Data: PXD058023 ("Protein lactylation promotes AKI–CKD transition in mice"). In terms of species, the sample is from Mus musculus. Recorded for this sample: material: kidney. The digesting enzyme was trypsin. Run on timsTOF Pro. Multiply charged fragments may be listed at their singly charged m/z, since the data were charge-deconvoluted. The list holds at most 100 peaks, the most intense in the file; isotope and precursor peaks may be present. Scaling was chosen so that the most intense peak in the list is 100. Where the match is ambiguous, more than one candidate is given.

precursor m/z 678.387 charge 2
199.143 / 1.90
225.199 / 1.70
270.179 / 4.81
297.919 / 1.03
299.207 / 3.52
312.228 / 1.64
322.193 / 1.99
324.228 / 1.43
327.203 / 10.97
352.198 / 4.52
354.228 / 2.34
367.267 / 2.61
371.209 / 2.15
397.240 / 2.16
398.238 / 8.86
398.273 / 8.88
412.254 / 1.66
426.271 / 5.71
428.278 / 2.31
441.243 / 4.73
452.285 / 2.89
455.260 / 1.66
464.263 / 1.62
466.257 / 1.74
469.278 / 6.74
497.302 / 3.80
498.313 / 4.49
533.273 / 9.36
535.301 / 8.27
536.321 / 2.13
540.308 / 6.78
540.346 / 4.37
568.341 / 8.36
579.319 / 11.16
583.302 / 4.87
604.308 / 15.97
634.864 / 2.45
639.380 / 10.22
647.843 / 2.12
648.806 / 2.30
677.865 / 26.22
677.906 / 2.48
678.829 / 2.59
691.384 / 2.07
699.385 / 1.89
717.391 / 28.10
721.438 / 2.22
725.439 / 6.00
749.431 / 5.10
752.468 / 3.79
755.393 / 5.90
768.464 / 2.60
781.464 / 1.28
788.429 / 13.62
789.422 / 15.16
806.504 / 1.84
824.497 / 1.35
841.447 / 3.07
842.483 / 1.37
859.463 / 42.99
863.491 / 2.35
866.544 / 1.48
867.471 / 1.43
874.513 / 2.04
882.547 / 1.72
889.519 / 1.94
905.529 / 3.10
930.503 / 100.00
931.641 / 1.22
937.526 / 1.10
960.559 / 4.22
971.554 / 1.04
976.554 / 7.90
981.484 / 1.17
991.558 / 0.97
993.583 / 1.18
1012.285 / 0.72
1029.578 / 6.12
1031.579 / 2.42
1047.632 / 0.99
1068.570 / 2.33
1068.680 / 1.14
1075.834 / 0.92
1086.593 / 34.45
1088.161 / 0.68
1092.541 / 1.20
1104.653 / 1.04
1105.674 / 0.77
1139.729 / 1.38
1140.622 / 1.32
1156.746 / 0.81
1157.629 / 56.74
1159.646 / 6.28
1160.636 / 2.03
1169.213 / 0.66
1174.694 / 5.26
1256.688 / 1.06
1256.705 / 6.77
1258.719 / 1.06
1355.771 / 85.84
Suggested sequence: VVAGVAAALAHK[+86.0368]Y (0.90)
Molecular formula: C63H102N16O17; Intensity explained: 69%; Specificity: one end was not made by the enzyme; Order not shown by the fragments: none
Annotation: 199.14 [b2] | 270.18 [b3] | 299.21 [a4] | 327.20 [b4] | 352.20 [int HK[+86.0368]] | 398.27 [a5] | 426.27 [b5] | 497.30 [b6] | 533.27 [y3] | 536.32 [int LAHK[+86.0368]] | 540.35 [a7] | 568.34 [b7] | 579.32 [y11++] | 604.31 [y4] | 639.38 [b8] | 717.39 [y5] | 752.47 [b9] | 788.43 [y6] | 859.46 [y7] | 930.50 [y8] | 960.56 [b11] | 1029.58 [y9] | 1086.59 [y10] | 1157.63 [y11] | 1174.69 [b12] | 1256.71 [y12] | 1355.77 [prec]